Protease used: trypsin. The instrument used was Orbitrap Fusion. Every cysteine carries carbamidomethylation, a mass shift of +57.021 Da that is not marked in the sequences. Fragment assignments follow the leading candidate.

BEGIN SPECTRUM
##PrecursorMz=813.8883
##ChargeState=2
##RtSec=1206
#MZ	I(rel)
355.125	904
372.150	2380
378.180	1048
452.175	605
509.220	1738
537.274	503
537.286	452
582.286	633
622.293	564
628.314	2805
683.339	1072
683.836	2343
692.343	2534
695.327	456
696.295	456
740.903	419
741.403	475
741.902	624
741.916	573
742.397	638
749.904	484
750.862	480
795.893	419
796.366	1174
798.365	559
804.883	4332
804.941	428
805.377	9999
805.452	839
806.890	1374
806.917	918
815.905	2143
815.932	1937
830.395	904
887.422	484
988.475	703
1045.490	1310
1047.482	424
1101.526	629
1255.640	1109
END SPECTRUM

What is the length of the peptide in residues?
15 residues long.

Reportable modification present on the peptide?
Negative.

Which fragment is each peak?
355.13 b3-NH3; 372.15 b3; 378.18 y3; 452.18 b4-NH3; 509.22 y4; 582.29 b5; 622.29 y5; 628.31 y12^2+; 683.34 y13-H2O^2+; 683.84 y13-NH3^2+; 692.34 y13^2+; 804.88 parent-H2O^2+; 805.38 parent-NH3^2+; 830.40 y7; 887.42 y8; 988.48 y9; 1045.49 y10; 1101.53 b11-NH3; 1255.64 y12

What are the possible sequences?
  QDQPLGTGHAIMCAK (99%)

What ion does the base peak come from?
The ion parent-NH3^2+ gives the peak at m/z 805.377; it corresponds to the whole peptide after loss of ammonia.

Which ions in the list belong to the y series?
y3, y4, y5, y7, y8, y9, y10, y12 and y13.

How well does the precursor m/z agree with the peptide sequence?
The mass error is -2.1 ppm, as the calculated m/z is 813.8900.